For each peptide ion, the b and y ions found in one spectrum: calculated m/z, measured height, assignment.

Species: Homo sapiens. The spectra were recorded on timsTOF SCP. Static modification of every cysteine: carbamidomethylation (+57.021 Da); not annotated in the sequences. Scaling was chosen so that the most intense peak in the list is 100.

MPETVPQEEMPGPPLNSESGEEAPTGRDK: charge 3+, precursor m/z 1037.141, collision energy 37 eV
358.143 42 b3
459.191 51 b4
558.259 74 b5
573.773 100 y11++
969.464 70 y19++
1041.456 16 b9
1099.505 95 y21++
1276.582 81 y24++

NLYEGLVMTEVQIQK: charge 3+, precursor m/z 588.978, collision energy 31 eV
391.198 32 b3
488.760 65 y8++
615.382 100 y5
690.346 24 b6
744.425 35 y6
845.473 25 y7
976.513 64 y8
1075.582 39 y9

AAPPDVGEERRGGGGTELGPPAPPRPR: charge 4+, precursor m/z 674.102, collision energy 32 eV
311.693 100 y5++
395.738 76 y7++
444.264 74 y8++
525.326 68 y4
551.282 71 b6
622.378 26 y5
693.415 18 y6
790.468 26 y7
818.887 50 b17++
903.940 40 b19++
1022.490 7 b10
1211.615 7 b25++

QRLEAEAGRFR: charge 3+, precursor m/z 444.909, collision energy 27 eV
285.167 29 b2
299.669 49 b5++
303.677 47 y5++
322.187 34 y2
364.190 39 b6++
398.251 40 b3
403.717 51 y7++
428.220 47 b8++
468.238 36 y8++
506.270 45 b9++
524.780 58 y9++
527.294 100 b4
535.310 22 y4
579.804 8 b10++
598.331 33 b5
606.347 34 y5
727.373 36 b6
806.427 26 y7
855.432 15 b8

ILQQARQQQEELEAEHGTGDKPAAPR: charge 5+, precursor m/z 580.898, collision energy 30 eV
256.153 65 y5++
272.172 53 y2
320.200 84 y6++
355.234 33 b3
414.246 40 y4
485.259 100 y10++
511.299 53 y5
553.789 51 y11++
612.328 38 b10++
618.310 86 y12++
639.394 45 y6
653.829 27 y13++
718.350 57 y14++
774.892 44 y15++
811.442 51 y8
839.413 49 y16++
903.935 33 y17++
912.490 40 y9
969.511 57 y10
1106.570 20 y11

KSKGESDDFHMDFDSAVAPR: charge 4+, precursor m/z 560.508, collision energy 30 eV
272.172 43 y2
343.209 100 y3
344.229 40 b3
442.277 58 y4
513.314 32 y5
530.293 33 b5
600.346 70 y6
617.325 51 b6
623.288 63 y11++
631.777 46 b11++
689.291 58 b12++
715.373 59 y7
762.825 47 b13++
811.849 58 y14++
820.338 64 b14++
847.379 58 b8
855.365 40 y15++
863.854 42 b15++
899.373 58 b16++
948.907 46 b17++
977.469 36 y9
994.448 52 b9
1377.574 30 b12

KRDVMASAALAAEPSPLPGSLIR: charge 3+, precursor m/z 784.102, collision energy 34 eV
465.745 100 b9++
518.811 55 y10++
557.805 48 b11++
657.845 65 b13++
798.414 55 b16++
852.530 27 y8
903.483 14 b18++
1036.615 21 y10
1236.695 10 y12